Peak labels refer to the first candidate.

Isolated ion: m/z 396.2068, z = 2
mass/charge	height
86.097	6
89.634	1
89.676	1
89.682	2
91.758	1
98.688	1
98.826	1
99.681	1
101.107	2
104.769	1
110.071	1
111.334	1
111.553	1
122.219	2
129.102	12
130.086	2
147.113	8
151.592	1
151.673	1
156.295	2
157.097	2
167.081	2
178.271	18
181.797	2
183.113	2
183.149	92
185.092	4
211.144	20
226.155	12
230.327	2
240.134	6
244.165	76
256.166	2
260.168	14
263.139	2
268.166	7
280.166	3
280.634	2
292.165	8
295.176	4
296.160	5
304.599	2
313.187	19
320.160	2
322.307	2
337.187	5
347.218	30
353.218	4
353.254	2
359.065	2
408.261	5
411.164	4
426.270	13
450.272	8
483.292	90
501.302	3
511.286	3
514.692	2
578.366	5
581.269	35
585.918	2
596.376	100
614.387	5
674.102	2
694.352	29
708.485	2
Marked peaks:
mz,ion
147.11,y(1) +K
244.17,y(2) +P
581.27,y(5) +S[+79.9663]LG
211.14,b(2) +IP
129.10,y(1)-H2O
130.09,y(1)-NH3
226.16,y(2)-H2O
483.29,y(5)-H3PO4
280.17,b(3)-H3PO4
450.27,b(5)-H3PO4
183.15,a(2)
347.22,prec-H3PO4++
268.17,int. LGP
86.10,immonium L/I
101.11,immonium K
Assignment: IPS[+79.9663]LGPK
Certainty: 0.55
Also possible: PIS[+79.9663]LGPK (0.40)
These differ by one swap of neighbours.

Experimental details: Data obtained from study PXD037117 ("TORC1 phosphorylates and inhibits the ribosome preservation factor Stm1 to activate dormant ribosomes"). Species in the dataset: Saccharomyces cerevisiae and Homo sapiens. Experimental condition: extract: phosphopeptides (Fe(III)-IMAC enrichment). Measured on Orbitrap Fusion Lumos.